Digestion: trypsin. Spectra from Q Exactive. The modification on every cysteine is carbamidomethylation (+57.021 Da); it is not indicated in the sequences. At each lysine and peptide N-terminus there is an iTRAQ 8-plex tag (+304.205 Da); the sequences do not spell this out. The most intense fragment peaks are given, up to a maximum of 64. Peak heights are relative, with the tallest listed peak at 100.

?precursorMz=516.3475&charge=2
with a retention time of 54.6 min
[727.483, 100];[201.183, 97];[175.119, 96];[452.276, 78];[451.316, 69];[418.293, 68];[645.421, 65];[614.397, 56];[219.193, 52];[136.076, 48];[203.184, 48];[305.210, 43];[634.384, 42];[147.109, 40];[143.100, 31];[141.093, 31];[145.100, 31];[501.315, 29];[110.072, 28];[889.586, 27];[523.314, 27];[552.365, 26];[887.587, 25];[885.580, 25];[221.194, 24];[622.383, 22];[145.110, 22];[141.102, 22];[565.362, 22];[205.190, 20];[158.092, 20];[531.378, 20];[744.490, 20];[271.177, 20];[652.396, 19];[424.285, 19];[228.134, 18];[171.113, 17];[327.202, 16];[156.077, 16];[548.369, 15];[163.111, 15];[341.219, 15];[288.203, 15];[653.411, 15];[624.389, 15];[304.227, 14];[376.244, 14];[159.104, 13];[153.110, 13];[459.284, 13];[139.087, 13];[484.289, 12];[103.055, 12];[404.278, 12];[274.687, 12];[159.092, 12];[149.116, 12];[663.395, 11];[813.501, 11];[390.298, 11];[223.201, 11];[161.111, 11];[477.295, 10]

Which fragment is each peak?
175.119 -> y1 +R | 288.203 -> y2 +L | 501.315 -> y5 +GGV | 614.397 -> y6 +L | 418.293 -> b1 +L | 531.378 -> b2 +L | 645.421 -> b4 +GG | 744.490 -> b5 +V | 158.092 -> y1-NH3 | 271.177 -> y2-NH3 | 484.289 -> y5-NH3 | 390.298 -> a1 | 228.134 -> internal LGG | 327.202 -> internal LGGV | 305.210 -> cleaved tag

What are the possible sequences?
LLGGVLR 95%

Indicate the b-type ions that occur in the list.
b1, b2, b4 and b5.